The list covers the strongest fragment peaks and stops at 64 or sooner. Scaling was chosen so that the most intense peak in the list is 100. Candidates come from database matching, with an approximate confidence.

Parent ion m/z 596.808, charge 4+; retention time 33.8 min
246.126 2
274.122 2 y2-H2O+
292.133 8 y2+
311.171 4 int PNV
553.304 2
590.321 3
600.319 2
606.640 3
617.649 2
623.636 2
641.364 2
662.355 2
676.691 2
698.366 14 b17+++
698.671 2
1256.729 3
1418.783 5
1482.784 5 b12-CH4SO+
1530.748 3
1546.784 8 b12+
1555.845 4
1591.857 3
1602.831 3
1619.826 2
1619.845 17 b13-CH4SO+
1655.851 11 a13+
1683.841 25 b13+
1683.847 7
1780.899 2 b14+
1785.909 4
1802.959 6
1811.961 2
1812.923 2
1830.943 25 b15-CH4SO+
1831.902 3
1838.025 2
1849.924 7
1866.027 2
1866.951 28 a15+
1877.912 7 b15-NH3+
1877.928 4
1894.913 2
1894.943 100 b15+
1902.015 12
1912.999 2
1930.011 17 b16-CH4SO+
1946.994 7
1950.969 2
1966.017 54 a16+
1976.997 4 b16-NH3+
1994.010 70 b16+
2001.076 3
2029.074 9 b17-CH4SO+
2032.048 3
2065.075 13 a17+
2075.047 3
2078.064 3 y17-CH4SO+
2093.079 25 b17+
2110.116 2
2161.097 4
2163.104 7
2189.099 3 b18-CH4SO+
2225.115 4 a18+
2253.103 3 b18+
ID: KNRELQLM(ox)RVM(ox)DHPNVVC(cam)L
Assignment confidence: 90%
Calculated mass: 2383.1923 Da
Share of listed intensity explained: 78%
Backbone bonds with an ion: 7 of 18
Observed mass: 2383.203 Da

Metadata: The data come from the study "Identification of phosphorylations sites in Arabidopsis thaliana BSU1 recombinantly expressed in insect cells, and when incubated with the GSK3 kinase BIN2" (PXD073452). The biological source of the sample is Arabidopsis thaliana. Digest: chymotrypsin.